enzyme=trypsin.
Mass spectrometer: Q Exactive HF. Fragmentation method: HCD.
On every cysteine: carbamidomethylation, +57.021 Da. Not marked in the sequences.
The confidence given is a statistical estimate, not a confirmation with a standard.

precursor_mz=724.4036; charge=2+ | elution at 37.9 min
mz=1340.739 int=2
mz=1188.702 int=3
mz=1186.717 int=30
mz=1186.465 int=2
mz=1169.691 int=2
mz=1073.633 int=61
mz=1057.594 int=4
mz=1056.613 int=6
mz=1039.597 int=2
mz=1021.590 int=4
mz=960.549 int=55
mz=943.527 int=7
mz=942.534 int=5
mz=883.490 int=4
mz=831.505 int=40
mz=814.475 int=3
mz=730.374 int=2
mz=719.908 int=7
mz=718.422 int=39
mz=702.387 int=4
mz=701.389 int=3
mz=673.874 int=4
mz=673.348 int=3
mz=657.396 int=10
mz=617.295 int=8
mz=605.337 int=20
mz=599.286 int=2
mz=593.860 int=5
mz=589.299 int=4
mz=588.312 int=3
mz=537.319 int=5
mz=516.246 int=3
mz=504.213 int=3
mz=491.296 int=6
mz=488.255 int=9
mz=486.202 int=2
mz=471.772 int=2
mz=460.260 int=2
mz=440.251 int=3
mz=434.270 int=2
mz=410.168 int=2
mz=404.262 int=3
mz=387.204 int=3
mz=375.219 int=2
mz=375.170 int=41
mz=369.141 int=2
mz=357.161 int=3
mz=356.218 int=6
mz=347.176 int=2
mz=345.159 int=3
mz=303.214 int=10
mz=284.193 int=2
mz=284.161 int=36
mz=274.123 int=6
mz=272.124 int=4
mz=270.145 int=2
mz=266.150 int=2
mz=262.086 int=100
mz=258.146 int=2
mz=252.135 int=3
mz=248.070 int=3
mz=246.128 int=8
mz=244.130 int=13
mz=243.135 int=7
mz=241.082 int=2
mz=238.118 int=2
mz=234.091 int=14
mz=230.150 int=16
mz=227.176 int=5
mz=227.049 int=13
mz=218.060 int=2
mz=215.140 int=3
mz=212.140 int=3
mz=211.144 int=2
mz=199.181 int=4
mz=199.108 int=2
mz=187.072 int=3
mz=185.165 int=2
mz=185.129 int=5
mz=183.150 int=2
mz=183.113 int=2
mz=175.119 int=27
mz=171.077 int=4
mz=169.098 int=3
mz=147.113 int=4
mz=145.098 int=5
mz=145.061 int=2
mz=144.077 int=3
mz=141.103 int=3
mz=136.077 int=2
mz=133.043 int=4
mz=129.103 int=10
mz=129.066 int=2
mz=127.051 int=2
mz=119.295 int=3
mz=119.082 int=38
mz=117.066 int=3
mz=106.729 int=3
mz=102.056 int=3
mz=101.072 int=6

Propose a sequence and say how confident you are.
TCILEILNSTKR (near certain, 99%)

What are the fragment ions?
262.086,b(2)
1073.633,y(9)
960.549,y(8)
375.170,b(3)
831.505,y(7)
718.422,y(6)
1186.717,y(10)
175.119,y(1)
605.337,y(5)
230.150,internal TK
234.091,a(2)
303.214,y(2)
488.255,b(4)
246.128,internal CI-CO
617.295,b(5)
243.135,internal LE
943.527,y(8)-NH3
356.218,internal ILE
491.296,y(4)
274.123,internal CI
1056.613,y(9)-NH3
537.319,y(9)^2
942.534,y(8)-H2O
593.860,y(10)^2
227.176,internal IL
133.043,imm(C(cam))
589.299,a(5)
673.874,y(11)^2
702.387,a(6)
199.181,internal IL-CO
215.140,internal LE-CO
212.140,internal TK-H2O
357.161,b(3)-H2O
814.475,y(7)-NH3
102.056,imm(E)
588.312,y(5)-NH3
701.389,y(6)-NH3
516.246,internal CILE
387.204,internal CIL
404.262,y(3)
730.374,b(6)
599.286,b(5)-H2O
347.176,a(3)
460.260,a(4)
471.772,y(8)-H2O^2
1169.691,y(10)-NH3

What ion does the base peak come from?
The signal at m/z 262.086 corresponds to b(2), namely the first 2 residues (TC), charge 1+.

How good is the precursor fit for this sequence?
The calculated m/z is 724.4005, so the error is +4.3 ppm.

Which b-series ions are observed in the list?
b2, b3, b4, b5 and b6.

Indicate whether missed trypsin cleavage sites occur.
1; cleavage was missed after K11.